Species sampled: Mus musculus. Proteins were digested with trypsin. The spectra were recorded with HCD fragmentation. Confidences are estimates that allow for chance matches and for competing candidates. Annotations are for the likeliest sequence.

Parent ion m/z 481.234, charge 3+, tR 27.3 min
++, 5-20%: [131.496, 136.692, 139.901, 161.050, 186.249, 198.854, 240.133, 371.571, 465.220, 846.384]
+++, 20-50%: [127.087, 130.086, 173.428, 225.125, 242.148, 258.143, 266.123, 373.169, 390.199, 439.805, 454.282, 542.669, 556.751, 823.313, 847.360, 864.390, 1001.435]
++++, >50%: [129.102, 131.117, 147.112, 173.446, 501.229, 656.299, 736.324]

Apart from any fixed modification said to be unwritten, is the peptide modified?
Yes, the peptide bears carbamidomethylation on C7.

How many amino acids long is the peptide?
12 residues in total.

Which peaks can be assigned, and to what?
y1 +K 147.112; y3 +NE 390.199; y6 +C[Carbamidomethyl]SV 736.324; y7 +Q 864.390; y8 +H 1001.435; y8²⁺ 501.229; b2 +LQ 242.148; y1-H2O 129.102; y1-NH3 130.086; y2-H2O 258.143; y3-NH3 373.169; y7-H2O 846.384; y7-NH3 847.360; y9-NH3²⁺ 556.751; y11-NH3²⁺ 656.299; b2-NH3 225.125; int. QH 266.123; int. QAQH 465.220

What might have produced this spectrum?
LQAQHQC[Carbamidomethyl]SVNEK 99%

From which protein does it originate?
Coiled-coil domain-containing protein 136 (Ccdc136, Q3TVA9), residues 423 to 434.

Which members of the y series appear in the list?
y1, y3, y6, y7 and y8.

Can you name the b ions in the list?
b2.